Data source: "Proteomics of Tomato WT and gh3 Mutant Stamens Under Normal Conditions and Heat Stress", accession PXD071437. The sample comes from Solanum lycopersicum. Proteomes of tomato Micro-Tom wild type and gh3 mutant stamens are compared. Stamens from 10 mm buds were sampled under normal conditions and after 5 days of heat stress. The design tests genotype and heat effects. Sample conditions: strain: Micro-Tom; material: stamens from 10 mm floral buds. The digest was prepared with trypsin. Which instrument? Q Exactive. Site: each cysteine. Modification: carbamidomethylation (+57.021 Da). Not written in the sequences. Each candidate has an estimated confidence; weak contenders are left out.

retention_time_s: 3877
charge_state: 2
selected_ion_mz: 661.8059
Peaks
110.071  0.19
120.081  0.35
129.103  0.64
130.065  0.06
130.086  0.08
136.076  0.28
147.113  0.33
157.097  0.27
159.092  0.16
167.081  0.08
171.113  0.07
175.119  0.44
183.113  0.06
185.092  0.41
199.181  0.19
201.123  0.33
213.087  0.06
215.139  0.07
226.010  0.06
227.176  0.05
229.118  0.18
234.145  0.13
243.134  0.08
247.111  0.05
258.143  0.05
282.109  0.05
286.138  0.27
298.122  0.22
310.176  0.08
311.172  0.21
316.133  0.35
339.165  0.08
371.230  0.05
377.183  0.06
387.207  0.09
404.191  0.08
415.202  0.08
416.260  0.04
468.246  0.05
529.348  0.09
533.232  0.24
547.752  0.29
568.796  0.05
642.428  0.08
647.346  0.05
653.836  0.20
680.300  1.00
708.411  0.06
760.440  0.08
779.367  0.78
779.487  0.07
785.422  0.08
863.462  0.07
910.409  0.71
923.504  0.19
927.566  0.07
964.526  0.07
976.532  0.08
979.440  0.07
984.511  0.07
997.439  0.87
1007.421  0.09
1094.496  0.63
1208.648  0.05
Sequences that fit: {"IDPSMVFENDR": 0.99}
Mass error: -0.0 ppm
Intensity explained: 60%
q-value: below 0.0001
From protein: Cell wall hydroxyproline-rich glycoprotein (A0A3Q7J2M6)
Location: 70-80
Protein's organism: Solanum lycopersicum
Precursor neutral mass: 1321.597 Da
Residues the ladder does not order: I1-D2, N9-D10
Explained peaks:
680.300: y5
997.439: y8
779.367: y6
910.409: y7
1094.496: y9
175.119: y1
185.092: internal PS
120.081: immonium F
316.133: internal PSM
201.123: a2
547.752: y9 2+
157.097: internal PS-CO
533.232: y4
298.122: internal PSM-H2O
229.118: b2
404.191: y3
415.202: internal PSMV
167.081: internal PS-H2O
979.440: y8-H2O
213.087: internal DP